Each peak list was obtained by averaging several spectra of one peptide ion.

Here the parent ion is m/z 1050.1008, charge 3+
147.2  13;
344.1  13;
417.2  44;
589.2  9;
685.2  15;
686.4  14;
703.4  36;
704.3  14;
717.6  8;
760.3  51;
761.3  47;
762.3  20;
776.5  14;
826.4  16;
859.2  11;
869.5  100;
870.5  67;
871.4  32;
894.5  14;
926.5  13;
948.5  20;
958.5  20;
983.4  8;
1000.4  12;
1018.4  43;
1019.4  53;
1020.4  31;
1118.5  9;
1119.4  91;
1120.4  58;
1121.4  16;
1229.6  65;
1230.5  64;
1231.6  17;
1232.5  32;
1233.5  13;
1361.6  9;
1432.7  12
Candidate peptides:
#1 GSEN(+0.98)GAEGHSGGDVNM(+15.99)AEAEITEEGGGGDAGAAK (50%)
#2 GSENGAEGHSGGDVN(+0.98)M(+15.99)AEAEITEEGGGGDAGAAK (40%)
Positional isomers that this scan does not fully resolve.
Peak annotations, assuming the first: 147.2 y1 | 417.2 y5 | 589.2 y7 | 703.4 y9 | 704.3 y9 13C | 760.3 y10 | 859.2 b18 2+ | 894.5 b19 2+ | 1000.4 y12-H2O | 1018.4 y12 | 1119.4 y13 | 1120.4 y13 13C | 1232.5 y14 | 1233.5 y14 13C | 1361.6 y15 | 1432.7 y16

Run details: Species: Zea mays. Peptide fragmentation: HCD. Fragments were measured at unit resolution, so match them within 0.5 m/z.